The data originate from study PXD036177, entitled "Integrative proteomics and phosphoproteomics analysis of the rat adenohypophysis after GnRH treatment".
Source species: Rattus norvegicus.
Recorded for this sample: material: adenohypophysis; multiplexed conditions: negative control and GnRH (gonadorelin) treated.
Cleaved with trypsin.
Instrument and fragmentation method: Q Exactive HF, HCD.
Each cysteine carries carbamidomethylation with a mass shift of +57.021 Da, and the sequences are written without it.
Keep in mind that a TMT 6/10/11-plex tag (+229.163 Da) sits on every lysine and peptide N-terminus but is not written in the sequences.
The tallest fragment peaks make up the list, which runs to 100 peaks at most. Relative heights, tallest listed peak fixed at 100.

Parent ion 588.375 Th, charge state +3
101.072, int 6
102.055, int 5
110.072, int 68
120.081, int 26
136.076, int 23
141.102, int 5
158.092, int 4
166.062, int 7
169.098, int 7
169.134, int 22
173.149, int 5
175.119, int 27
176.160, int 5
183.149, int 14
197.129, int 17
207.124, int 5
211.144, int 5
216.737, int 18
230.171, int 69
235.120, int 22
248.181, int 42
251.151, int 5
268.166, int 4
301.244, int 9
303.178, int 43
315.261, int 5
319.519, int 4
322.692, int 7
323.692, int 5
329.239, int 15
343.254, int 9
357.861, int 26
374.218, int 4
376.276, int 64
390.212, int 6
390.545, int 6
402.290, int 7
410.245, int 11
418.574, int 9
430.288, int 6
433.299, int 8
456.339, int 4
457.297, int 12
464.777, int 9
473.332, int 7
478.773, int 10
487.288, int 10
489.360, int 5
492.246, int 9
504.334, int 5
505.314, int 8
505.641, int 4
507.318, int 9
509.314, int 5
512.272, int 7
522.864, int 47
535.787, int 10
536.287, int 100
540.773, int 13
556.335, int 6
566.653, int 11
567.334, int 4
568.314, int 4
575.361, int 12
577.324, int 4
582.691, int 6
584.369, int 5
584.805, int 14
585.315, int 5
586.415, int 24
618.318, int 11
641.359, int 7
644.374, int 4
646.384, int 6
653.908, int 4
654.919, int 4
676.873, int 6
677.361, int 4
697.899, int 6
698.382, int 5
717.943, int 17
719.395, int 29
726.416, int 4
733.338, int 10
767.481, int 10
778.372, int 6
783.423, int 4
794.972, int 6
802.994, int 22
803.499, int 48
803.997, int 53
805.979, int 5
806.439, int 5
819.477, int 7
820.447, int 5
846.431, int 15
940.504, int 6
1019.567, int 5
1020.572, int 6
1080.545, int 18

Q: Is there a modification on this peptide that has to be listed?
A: No, none to report.

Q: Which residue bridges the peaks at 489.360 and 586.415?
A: A residue mass of 97.053, that of proline (P), matches the observed gap of 97.055.

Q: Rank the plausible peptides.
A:
#1 VQFDTKPLK: 0.99

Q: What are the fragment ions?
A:
m/z 101.072: imm Q
m/z 120.081: imm F
m/z 230.171: intact tag
m/z 301.244: a1
m/z 329.239: b1
m/z 376.276: y1
m/z 457.297: b2
m/z 489.360: y2
m/z 522.864: y5^2
m/z 582.691: p-NH3^3
m/z 586.415: y3
m/z 653.908: y7^2
m/z 717.943: y8^2
m/z 719.395: b4
m/z 820.447: b5

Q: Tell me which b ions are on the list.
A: b1, b2, b4 and b5.

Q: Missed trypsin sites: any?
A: None present.

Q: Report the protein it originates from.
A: NFX1-type zinc finger-containing protein 1 (Znfx1, Q7TP99), residues 534 to 542; number of other genes with the same peptide: 1.